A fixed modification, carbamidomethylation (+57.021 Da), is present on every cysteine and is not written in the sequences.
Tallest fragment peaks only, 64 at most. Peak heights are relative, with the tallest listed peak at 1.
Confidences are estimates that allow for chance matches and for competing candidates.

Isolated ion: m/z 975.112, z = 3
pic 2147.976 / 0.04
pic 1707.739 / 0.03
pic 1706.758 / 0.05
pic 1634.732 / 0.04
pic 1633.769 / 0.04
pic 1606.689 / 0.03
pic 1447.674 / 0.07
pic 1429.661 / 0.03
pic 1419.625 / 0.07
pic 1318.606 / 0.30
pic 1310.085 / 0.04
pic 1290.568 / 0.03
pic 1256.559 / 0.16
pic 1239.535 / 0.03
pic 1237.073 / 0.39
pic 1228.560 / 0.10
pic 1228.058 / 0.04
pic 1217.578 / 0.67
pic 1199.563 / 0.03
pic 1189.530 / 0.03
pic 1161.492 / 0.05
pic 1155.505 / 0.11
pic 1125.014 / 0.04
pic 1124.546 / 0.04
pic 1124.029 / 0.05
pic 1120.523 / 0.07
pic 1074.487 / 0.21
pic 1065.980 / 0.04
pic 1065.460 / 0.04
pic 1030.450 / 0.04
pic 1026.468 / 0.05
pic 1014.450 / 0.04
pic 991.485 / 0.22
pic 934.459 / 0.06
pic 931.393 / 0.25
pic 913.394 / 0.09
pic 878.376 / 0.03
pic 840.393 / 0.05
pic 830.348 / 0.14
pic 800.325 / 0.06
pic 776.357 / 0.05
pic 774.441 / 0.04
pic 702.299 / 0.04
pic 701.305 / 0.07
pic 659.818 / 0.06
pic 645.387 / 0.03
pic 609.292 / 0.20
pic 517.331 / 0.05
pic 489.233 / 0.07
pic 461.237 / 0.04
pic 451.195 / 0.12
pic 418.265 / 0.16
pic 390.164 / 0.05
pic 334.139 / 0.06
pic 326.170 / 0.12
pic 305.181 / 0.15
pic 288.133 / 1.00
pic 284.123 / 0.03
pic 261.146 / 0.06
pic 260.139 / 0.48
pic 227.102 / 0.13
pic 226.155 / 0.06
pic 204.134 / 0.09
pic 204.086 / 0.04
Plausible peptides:
#1 TWYPEVPKCEWETPEGCEQVLTGK, 99%
Calculated mass: 2922.3204 Da | Backbone bonds with an ion: 17 of 23 | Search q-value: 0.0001 | Protein: C4b-binding protein alpha chain (C4BPA, P04003) | Organism: Homo sapiens | Measured neutral mass: 2922.314 Da | Order not shown by the fragments: T1-W2, P4-E5, P7-E10, G23-K24
Explained peaks:
204.134  y2
226.155  PK internal
227.102  PE internal
260.139  a2
284.123  PEG internal
288.133  b2
305.181  y3
326.170  PEV internal
390.164  YPE internal
418.265  y4
451.195  b3
489.233  YPEV internal
517.331  y5
609.292  y11++
645.387  y6
659.818  y12++
701.305  PKCEW internal
774.441  y7
776.357  b6
830.348  PKCEWE internal
934.459  y8
991.485  y9
1065.980  y18-NH3++
1074.487  y18++
1120.523  y10
1124.029  y19++
1199.563  y11-H2O
1217.578  y11
1228.058  y21-H2O++
1228.560  y21-NH3++
1237.073  y21++
1290.568  b10
1310.085  b21++
1318.606  y12
1429.661  y13-H2O
1447.674  y13
1633.769  y14
1706.758  b13
2147.976  y18

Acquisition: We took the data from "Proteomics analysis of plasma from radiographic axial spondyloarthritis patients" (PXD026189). The origin of the sample is Homo sapiens. The sample: material: depleted plasma; treatment: adalimumab; clinical group: axial spondyloarthritis, non-responder. The digestion used trypsin. Mass spectrometer: Q Exactive HF.